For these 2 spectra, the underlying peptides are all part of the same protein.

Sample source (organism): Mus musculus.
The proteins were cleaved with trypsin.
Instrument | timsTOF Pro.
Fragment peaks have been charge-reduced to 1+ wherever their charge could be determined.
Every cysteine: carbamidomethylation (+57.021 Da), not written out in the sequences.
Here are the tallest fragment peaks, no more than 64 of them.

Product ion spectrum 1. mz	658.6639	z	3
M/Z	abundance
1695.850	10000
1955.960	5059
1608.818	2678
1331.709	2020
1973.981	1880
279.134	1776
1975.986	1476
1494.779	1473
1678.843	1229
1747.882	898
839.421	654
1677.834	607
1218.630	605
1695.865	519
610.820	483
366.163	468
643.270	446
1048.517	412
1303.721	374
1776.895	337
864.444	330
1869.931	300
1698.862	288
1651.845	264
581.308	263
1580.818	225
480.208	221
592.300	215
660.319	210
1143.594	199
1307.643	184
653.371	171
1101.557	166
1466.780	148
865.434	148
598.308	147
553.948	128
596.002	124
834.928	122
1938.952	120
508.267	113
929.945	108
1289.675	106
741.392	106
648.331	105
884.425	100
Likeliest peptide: HFILTHDPSLGIYNSPY
How sure: firm
Annotation:
y2: 279.134
y3: 366.163
y4: 480.208
y5: 643.270
b7: 864.444
b9: 1048.517
b10++: 581.308
b11: 1218.630
b12: 1331.709
b13: 1494.779
b14: 1608.818
b15: 1695.850
b10-H2O: 1143.594
b15-H2O: 1677.834
b15-NH3: 1678.843
b15-H2O++: 839.421
a12: 1303.721
a13: 1466.780
a14: 1580.818
prec: 1973.981

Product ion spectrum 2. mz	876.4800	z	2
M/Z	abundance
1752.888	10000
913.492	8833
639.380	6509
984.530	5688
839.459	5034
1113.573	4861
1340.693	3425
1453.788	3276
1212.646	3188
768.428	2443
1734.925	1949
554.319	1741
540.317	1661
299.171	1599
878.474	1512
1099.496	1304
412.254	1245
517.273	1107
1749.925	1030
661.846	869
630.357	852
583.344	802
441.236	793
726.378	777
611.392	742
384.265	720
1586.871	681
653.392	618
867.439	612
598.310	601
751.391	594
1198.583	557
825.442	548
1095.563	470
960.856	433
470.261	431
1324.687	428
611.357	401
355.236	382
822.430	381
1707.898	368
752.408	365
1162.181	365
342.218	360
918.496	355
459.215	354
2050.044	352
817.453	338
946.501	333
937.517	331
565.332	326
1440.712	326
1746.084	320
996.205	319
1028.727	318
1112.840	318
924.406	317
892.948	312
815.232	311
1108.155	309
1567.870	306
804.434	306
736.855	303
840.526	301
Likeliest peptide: GQIIQVEAPWIK(hib)HF
How sure: good
Annotation:
y3: 517.273
y4: 630.357
y6: 913.492
y7: 984.530
y8: 1113.573
y9: 1212.646
y10: 1340.693
y11: 1453.788
b3: 299.171
b4: 412.254
b5: 540.317
b6: 639.380
b7: 768.428
b8: 839.459
b13: 1586.871
y8-H2O: 1095.563
y9-NH3++: 598.310
y10-H2O++: 661.846
b7-NH3: 751.391
b8-NH3: 822.430
b9-H2O: 918.496
int. QII: 355.236
int. IQVE: 470.261
int. PWIK(hib): 611.357

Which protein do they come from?
D-amino-acid oxidase (Dao, P18894).

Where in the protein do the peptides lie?
GQIIQVEAPWIKHF (198-211), HFILTHDPSLGIYNSPY (210-226).

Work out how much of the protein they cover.
29 of 345 amino acid residues (8%).